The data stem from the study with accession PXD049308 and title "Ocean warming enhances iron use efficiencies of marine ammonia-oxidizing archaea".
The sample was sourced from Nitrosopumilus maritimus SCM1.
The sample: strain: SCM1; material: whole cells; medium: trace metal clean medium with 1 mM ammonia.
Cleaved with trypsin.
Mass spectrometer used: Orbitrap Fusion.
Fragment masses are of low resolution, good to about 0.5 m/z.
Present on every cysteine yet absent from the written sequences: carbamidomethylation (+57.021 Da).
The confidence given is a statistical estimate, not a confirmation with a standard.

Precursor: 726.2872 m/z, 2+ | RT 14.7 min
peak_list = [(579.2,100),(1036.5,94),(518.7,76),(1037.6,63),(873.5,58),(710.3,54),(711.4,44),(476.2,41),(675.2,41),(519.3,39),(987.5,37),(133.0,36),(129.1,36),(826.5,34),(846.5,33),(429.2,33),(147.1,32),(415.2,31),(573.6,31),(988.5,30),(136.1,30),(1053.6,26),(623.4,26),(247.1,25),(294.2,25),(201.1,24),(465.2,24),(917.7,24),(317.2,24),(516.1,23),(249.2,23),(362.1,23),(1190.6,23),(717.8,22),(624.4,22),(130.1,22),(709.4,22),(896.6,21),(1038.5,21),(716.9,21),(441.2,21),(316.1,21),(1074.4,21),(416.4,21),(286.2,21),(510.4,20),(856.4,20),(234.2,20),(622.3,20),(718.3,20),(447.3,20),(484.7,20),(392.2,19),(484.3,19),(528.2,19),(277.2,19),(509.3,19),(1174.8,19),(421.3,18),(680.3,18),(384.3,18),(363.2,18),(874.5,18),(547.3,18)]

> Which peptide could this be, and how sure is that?
M(ox)DDSNYSEEAFK (prob. 99%)

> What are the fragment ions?
579.2 is b5; 873.5 is y7; 710.3 is y6; 987.5 is y8; 129.1 is y1-H2O; 147.1 is y1; 136.1 is immonium Y; 623.4 is y5; 294.2 is y2; 465.2 is b4; 1074.4 is y9; 277.2 is y2-NH3; 874.5 is y7 M+1

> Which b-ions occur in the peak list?
b4 and b5.